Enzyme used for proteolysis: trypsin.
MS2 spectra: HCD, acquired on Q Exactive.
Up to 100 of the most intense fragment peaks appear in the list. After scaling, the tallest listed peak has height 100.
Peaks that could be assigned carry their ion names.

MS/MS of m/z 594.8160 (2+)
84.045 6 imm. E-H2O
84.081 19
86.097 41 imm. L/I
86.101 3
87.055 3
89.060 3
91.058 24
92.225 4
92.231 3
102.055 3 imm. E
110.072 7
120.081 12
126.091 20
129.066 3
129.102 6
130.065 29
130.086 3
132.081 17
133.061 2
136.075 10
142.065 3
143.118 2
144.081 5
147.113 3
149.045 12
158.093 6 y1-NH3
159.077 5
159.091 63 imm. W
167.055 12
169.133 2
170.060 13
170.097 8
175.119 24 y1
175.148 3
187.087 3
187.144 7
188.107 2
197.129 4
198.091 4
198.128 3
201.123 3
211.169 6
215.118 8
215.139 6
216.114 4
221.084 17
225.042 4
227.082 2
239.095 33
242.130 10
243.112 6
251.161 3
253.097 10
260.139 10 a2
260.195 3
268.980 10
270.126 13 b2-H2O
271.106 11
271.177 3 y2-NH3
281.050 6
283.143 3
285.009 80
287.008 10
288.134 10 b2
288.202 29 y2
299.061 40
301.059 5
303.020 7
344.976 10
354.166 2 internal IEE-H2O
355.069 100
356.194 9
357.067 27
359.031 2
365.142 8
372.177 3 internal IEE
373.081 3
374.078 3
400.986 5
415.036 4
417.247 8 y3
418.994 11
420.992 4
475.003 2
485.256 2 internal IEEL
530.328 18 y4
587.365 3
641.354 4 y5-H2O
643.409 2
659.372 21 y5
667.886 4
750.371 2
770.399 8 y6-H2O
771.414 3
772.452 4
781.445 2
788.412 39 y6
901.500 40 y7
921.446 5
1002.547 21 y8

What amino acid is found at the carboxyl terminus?
Arginine (R)

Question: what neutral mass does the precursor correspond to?
1187.617 Da = 2 × (m/z − 1.00728).

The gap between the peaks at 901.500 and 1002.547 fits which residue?
The gap is 101.047, which matches threonine (T), residue mass 101.048.

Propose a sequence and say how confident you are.
* WTIEELELR: firm

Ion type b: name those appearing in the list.
b2.

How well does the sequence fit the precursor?
The m/z calculates to 594.8166, so the error is -1.0 ppm.

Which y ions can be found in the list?
y1, y2, y3, y4, y5, y6, y7 and y8.